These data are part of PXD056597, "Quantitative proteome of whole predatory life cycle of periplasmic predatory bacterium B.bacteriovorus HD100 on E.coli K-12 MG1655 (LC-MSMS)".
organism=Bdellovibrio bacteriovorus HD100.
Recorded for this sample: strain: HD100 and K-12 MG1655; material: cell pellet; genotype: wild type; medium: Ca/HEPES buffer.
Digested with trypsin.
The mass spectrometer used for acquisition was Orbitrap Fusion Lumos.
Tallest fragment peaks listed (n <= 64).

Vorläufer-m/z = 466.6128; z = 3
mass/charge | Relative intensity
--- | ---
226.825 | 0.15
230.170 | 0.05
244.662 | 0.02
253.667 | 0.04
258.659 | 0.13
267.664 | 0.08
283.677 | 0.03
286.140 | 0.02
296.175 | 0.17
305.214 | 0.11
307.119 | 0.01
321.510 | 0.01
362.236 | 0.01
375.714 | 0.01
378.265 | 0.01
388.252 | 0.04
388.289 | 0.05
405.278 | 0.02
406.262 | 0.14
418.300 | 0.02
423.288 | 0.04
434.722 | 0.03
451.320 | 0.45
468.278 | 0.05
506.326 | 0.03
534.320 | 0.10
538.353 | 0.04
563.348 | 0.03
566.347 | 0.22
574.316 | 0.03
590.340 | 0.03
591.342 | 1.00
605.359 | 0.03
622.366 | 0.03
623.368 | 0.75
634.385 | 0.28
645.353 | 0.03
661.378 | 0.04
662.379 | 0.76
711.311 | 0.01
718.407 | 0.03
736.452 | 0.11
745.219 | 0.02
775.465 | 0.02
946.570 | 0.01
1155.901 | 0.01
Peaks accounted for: 451.320 is y1 +K[+304.2071]; 566.347 is y2 +D; 283.677 is y2²⁺; 623.368 is y3 +G; 736.452 is y4 +L; 406.262 is b1 +[+304.2071]-T; 534.320 is b2 +Q; 591.342 is b3 +G; 662.379 is b4 +A; 775.465 is b5 +L; 605.359 is y3-H2O; 574.316 is b3-NH3; 645.353 is b4-NH3; 378.265 is a1; 506.326 is a2; 563.348 is a3; 634.385 is a4; 286.140 is int. LGD; 305.214 is tag ion
Ranking: {"[+304.2071]-TQGALGDK[+304.2071]": "secure, 99%"}
Intensity explained: 78%; Source protein: ABC transporter substrate binding protein (Bd3413, Q6MHX1); Residues: 104-111; Neutral mass: 1396.817 Da